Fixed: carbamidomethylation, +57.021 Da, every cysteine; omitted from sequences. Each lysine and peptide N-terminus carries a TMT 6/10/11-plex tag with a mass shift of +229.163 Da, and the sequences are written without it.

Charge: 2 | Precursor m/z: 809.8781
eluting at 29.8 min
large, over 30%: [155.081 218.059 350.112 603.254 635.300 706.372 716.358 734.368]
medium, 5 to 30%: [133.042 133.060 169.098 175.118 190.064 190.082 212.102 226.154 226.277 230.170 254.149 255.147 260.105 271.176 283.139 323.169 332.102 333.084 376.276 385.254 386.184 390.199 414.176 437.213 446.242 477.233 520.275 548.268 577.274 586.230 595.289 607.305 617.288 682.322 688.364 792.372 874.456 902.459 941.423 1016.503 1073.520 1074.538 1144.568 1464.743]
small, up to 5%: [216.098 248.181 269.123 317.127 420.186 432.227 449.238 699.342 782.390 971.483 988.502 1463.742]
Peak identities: 133.060 = y1 +N, 190.082 = y2 +G, 350.112 = y3 +C, 603.254 = y6 +PGV, 390.199 = b1 +C, 477.233 = b2 +S, 548.268 = b3 +A, 635.300 = b4 +S, 734.368 = b5 +V, 902.459 = b7 +PA, 1016.503 = b8 +N, 332.102 = y3-H2O, 333.084 = y3-NH3, 586.230 = y6-NH3, 617.288 = b4-H2O, 716.358 = b5-H2O, 449.238 = a2, 520.275 = a3, 607.305 = a4, 706.372 = a5, 988.502 = a8, 155.081 = internal PG, 169.098 = internal PA, 190.064 = internal CG-CO, 212.102 = internal NP, 218.059 = internal CG, 254.149 = internal PGV, 260.105 = internal VC, 269.123 = internal NPG, 283.139 = internal PAN, 317.127 = internal GVC, 414.176 = internal PGVC, 437.213 = internal PANPG, 133.042 = imm C(cam), 230.170 = cleaved tag
Suggested sequence: CSASVPANPGVCGN
How sure: very strong
Modifications: only the fixed ones; Elemental formula: C62[13C]4H108N19[15N]O23S2; Explained intensity: 79%; Bonds covered: 10 of 13; From protein: E3 ubiquitin-protein ligase UBR4 (UBR4, Q5T4S7); Position in protein: 3663-3676

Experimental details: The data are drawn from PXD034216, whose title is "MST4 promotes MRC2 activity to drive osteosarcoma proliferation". The sample was sourced from Homo sapiens. Recorded for this sample: strain: SaOS-2; material: osteosarcoma cells; tmt mix: MST4 overexpression and empty vector control, three replicates each. Protease for the digest: trypsin. Precursors were fragmented using HCD; instrument: Orbitrap Fusion.